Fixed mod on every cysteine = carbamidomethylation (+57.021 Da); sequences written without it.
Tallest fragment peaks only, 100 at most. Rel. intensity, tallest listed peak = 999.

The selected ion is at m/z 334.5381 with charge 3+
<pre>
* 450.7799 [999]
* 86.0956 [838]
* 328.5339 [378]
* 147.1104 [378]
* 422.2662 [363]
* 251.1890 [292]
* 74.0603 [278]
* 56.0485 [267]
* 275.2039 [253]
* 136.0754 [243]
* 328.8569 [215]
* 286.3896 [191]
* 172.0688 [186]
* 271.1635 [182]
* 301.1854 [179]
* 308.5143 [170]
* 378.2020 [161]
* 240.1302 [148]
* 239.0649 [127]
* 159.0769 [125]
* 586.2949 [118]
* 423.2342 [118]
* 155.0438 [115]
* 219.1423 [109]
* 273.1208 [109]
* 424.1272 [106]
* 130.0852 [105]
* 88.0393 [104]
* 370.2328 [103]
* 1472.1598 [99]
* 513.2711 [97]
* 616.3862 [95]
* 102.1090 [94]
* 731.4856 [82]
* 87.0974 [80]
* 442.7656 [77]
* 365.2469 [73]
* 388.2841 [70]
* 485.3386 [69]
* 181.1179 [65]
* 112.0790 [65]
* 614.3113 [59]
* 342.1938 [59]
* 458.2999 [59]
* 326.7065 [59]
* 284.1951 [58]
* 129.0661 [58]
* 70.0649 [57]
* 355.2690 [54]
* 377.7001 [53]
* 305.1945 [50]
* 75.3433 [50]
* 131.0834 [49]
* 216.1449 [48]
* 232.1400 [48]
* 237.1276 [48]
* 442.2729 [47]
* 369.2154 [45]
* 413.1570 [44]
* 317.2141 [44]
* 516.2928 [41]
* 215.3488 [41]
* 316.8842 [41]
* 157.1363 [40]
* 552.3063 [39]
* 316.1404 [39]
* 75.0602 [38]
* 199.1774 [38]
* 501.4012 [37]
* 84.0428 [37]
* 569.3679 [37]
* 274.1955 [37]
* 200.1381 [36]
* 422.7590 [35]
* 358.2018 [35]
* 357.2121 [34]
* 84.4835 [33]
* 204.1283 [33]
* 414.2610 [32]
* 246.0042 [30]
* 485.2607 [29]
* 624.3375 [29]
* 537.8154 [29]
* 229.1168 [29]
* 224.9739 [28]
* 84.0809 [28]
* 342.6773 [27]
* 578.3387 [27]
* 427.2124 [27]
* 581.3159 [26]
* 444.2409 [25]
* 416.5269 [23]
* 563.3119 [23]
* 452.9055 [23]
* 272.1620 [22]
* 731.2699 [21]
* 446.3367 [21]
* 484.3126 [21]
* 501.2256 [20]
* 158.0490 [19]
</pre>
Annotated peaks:
| m/z | ion |
|---|---|
| 147.1104 | y1 +K |
| 74.0603 | y1(2+) |
| 275.2039 | y2 +K |
| 388.2841 | y3 +L |
| 251.1890 | y4(2+) +L |
| 365.2469 | y6(2+) +LD |
| 422.2662 | y7(2+) +N |
| 450.7799 | y8(2+) +G |
| 159.0769 | b2 +TG |
| 273.1208 | b3 +N |
| 501.2256 | b5 +LD |
| 614.3113 | b6 +L |
| 130.0852 | y1-NH3 |
| 442.2729 | y8-NH3(2+) |
| 131.0834 | a2 |
| 328.5339 | p-H2O(3+) |
| 328.8569 | p-NH3(3+) |
| 229.1168 | internal LD |
| 355.2690 | internal LLK |
| 84.0809 | imm. K-NH3 |
| 86.0956 | imm. L/I |
| 88.0393 | imm. D |
| 87.0974 | imm. L/I iso1 |
Proposed sequence: TGNLDLLKK, near certain
Mods: none
Precursor error: +0.8 ppm
Matched intensity: 49%
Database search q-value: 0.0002
Protein: Putative ankyrin repeat protein (L484_024564, W9RTB3)
Residues: 24-32
Neutral mass: 1000.592 Da

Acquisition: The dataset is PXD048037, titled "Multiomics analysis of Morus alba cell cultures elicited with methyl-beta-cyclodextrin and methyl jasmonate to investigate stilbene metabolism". Source organism: Morus alba. Conditions of this sample: material: suspension culture cells; extract: total protein, phenol extraction, tryptic digest; time: 72 h. The proteins had been digested by trypsin. Spectra from 6550 iFunnel Q-TOF LC/MS, fragmentation method CID.